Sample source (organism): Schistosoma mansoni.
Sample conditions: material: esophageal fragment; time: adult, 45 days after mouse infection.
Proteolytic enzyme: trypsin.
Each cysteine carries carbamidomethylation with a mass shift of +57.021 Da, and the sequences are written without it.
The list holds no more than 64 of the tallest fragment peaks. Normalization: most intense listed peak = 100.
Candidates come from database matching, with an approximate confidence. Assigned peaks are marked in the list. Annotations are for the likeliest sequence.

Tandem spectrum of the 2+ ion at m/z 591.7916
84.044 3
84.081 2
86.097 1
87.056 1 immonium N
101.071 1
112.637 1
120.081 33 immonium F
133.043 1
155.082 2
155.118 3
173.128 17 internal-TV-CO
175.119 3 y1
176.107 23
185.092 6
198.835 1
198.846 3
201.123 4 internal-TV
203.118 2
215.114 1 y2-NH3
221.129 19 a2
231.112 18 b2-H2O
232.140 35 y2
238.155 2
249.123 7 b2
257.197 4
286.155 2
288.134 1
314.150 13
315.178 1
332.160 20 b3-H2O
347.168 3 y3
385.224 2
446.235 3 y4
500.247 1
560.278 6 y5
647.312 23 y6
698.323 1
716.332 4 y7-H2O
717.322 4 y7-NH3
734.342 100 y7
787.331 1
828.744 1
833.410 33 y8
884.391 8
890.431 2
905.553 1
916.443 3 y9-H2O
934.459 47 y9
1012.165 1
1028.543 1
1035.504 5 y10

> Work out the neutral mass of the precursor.
By the relation M = (m/z − 1.00728) × 2, M is 1181.569 Da.

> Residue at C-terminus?
R, that is, arginine.

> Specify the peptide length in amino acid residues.
Peptide length = 11 residues.

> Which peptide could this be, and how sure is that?
FTTVSSNVDGR
Confidence: very strong

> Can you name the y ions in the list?
y1, y2, y3, y4, y5, y6, y7, y8, y9 and y10.